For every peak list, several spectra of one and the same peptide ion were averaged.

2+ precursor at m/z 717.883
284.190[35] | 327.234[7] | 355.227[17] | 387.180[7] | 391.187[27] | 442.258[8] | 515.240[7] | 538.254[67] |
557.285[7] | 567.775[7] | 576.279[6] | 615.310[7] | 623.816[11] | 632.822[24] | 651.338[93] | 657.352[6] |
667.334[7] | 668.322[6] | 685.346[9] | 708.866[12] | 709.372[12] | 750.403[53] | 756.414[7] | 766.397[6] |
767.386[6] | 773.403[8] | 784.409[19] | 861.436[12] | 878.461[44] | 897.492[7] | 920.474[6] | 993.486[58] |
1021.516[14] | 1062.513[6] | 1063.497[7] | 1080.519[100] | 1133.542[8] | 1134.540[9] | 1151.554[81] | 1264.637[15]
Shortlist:
  GLLASDQVLFTDR (0.99)
PTMs: none
Monoisotopic mass: 1433.7514 Da
Backbone bonds with an ion: 9 of 12
Stretches of unproven order: G1-L2, T11-R13
Annotation: 1080.519 y9, 651.338 y5, 1151.554 y10, 538.254 y4, 993.486 y8, 750.403 y6, 878.461 y7, 284.190 b3, 391.187 y3, 632.822 y11^2, 784.409 b8, 355.227 b4, 1264.637 y11, 861.436 y7-NH3, 709.372 precursor-H2O^2 isotope, 708.866 precursor-H2O^2, 623.816 y11-H2O^2, 1134.540 y10-H2O isotope, 685.346 b7, 442.258 b5, 1133.542 y10-H2O, 1063.497 y9-NH3, 897.492 b9, 667.334 b7-H2O, 387.180 LASD internal, 557.285 b6, 756.414 a8, 327.234 a4, 1062.513 y9-H2O, 766.397 b8-H2O, 576.279 y10^2, 657.352 a7, 668.322 b7-NH3, 767.386 b8-NH3

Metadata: Sampled organism(s): Zea mays. MS2 fragmentation method: CID.